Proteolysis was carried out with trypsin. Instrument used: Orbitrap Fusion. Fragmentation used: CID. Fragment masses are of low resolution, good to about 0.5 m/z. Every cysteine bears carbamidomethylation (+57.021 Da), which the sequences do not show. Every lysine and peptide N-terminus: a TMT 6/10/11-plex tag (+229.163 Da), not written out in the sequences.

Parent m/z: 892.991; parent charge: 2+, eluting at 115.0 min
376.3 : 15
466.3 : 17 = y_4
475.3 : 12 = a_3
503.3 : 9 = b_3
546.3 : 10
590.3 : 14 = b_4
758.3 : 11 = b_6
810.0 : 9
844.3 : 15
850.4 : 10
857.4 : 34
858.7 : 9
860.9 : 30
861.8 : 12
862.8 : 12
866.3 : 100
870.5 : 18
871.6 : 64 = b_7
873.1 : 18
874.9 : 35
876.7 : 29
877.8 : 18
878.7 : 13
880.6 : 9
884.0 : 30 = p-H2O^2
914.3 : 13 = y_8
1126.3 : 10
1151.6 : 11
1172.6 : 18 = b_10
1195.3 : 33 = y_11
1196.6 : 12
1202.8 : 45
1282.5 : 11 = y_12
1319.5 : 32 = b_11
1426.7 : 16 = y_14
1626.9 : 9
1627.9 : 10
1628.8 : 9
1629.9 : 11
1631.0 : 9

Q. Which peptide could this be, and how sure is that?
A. EGSSPALSTLFPPPR 99%

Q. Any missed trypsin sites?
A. No missed sites.

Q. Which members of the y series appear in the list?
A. y4, y8, y11, y12 and y14.

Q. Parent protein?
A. Solute carrier family 12 member 9 (SLC12A9, Q9BXP2), residues 656 to 670.

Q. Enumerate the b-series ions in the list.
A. b3, b4, b6, b7, b10 and b11.